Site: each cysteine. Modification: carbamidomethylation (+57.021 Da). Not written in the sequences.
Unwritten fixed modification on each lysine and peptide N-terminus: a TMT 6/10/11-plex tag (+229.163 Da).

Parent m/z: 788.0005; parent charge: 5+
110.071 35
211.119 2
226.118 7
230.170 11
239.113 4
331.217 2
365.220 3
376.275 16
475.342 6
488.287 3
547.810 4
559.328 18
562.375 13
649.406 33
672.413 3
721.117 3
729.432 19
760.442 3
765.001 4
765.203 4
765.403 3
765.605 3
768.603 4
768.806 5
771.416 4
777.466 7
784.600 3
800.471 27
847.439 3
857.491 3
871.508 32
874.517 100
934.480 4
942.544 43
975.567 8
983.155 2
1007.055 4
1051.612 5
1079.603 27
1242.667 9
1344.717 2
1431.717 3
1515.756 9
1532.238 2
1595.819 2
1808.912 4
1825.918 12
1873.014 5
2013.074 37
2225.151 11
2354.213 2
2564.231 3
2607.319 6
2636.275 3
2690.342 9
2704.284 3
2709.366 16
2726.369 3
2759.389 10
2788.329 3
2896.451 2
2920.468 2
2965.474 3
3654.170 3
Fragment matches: y1 +K = 376.275, y2 +V = 475.342, y3 +S = 562.375, y4 +S = 649.406, y5 +Q = 777.466, y6 +P = 874.517, y7 +T = 975.567, y7^2 = 488.287, y15 = 1825.918, b1 +T = 331.217, b3 +ID = 559.328, b4 +L = 672.413, b5 +G = 729.432, b6 +A = 800.471, b7 +A = 871.508, b8 +A = 942.544, b9 +H = 1079.603, b10 +Y = 1242.667, b13 +TGD = 1515.756, b14 +K = 1873.014, b21 = 2636.275, y5-NH3 = 760.442, y6-NH3 = 857.491, y8-H2O^2 = 547.810, y13-H2O = 1595.819, y22-H3PO4 = 2759.389, y23-H3PO4 = 2896.451, b16-H3PO4 = 2013.074, b18-H3PO4 = 2225.151, b23-H3PO4 = 2726.369, a9 = 1051.612, p-NH3^5 = 784.600, int(TH-CO) = 211.119, int(PQ) = 226.118, int(TH) = 239.113, Imm-H = 110.071, intact tag = 230.170
Top hit: TIDLGAAAHYTGDKAS[Phospho]PDQNASTHTPQSSVK (confident, 99%)
Modifications: phosphorylation on S16; Calculated monoisotopic mass: 3934.9671 Da; Error: -0.2 ppm; Backbone bonds with an ion: 20 of 30; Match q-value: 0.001; Protein: Clathrin interactor 1 (CLINT1, Q14677); Neutral mass: 3934.966 Da

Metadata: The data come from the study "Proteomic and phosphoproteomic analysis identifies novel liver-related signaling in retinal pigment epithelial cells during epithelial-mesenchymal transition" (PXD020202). Organism of origin: Homo sapiens. Proteins were subjected to digestion with trypsin. Spectra were acquired on Q Exactive. Note that fragments of known charge are reported as if singly charged.